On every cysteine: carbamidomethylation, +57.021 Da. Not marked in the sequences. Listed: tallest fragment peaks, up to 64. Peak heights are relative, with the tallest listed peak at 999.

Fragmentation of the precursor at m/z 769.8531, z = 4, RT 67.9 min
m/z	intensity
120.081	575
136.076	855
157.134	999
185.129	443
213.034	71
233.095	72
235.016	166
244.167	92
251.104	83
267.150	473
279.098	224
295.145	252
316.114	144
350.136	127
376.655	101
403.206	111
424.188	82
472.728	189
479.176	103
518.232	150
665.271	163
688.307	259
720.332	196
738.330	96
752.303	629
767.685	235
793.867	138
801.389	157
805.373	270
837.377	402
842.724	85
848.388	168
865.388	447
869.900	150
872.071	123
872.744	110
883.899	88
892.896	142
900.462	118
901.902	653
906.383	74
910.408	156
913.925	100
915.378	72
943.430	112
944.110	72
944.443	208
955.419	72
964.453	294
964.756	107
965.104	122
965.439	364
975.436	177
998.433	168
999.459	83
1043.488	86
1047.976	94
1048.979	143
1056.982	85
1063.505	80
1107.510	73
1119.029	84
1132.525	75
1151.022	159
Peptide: ALYDAELSQMQTHISDTSVVLSM[Oxidation]DNNR + a sodium ion in place of a proton (+21.982 Da) (site open) (confidence 90%)
Measured neutral mass: 3075.383 Da
Fragment matches: imm(Y) 136.076, a2 157.134, b2 185.129, y4-NH3^2 251.104, int(YD) 279.098, int(DAE) 316.114, int(YDA) 350.136, y6^2 376.655, y3 403.206, y7-H2O^2 424.188, int(YDAE) 479.176, y4 518.232, y5 665.271, y6-CH4SO 688.307, y13^2 738.330, y6 752.303, y20^3 767.685, b14^2 801.389, y21^3 805.373, y22^3 848.388, y7 865.388, y23^3 872.071, y8-CH4SO 900.462, y24^3 910.408, y16^2 913.925, b17-NH3^2 955.419, y8 964.453, y25^3 964.756, b18-H2O^2 998.433, y18^2 1043.488, b19-H2O^2 1047.976, b19^2 1056.982, y19^2 1107.510, y20^2 1151.022

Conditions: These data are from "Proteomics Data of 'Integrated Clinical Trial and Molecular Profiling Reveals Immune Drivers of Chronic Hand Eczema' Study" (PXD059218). The sample was prepared from Homo sapiens. 4-mm lesional hand skin biopsies (or serum); trypsin digestion; label-free shotgun LC-MS/MS on an Orbitrap Exploris 480. Sample conditions: material: skin. Cleavage enzyme: trypsin. Instrument used: Orbitrap Exploris 480. Fragmentation used: HCD.